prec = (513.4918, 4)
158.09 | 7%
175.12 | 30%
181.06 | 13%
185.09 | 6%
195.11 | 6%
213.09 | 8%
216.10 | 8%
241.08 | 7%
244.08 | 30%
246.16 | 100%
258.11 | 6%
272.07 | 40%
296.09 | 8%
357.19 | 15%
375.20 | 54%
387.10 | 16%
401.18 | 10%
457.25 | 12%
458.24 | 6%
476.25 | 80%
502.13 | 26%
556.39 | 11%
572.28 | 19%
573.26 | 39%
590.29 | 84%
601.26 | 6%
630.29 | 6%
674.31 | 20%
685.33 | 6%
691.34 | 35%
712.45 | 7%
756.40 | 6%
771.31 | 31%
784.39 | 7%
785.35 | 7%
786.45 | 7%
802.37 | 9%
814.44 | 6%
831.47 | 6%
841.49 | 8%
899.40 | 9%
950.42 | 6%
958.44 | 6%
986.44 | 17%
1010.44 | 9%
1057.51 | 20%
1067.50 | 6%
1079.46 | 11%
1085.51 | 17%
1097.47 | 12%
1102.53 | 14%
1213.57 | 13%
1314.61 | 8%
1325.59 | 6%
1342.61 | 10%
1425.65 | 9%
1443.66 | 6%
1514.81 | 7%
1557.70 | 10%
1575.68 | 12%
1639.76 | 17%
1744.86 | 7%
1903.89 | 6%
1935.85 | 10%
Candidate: EC(cam)DDLRKSVQETNTEAR (confidence 90%)
Mods: carbamidomethylation on C2; Calculated mass: 2049.9385 Da; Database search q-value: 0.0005; Protein match: Synaptonemal complex protein 4 (syp-4, Q9N5K3); Location: 115-131; Organism: Caenorhabditis elegans; Termini: one end was not made by the enzyme
Fragment assignments:
246.16	y2
590.29	y5
476.25	y4
375.20	y3
272.07	b2-H2O
573.26	y5-NH3
691.34	y6
771.31	b6-H2O
175.12	y1
502.13	b4-H2O
674.31	y6-NH3
572.28	y5-H2O
986.44	b8-H2O
1085.51	b9-H2O
387.10	b3-H2O
357.19	y3-H2O
1213.57	b10-H2O
1557.70	b13-H2O
1342.61	b11-H2O
899.40	b7-H2O
802.37	y7-H2O
216.10	internal TN
158.09	y1-NH3
1744.86	y15-NH3
1514.81	y13-NH3
458.24	y4-H2O
1443.66	b12-H2O
1903.89	y16-H2O
258.11	internal QE

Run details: In terms of species, the sample is from Caenorhabditis elegans. Experimental condition: strain: syp-4::ha(ie29); gfp::cosa-1(meIs8); genotype: HA-tagged SYP-4, GFP-tagged COSA-1; material: meiotic nuclei from germline; time: young adult (48 hours after L1); medium: peptone-enriched nematode growth medium with E. coli OP50; treatment: bait: anti-HA antibody (SYP-4::HA); extract: anti-HA immunoprecipitation, in-gel digestion. The digestion used chymotrypsin.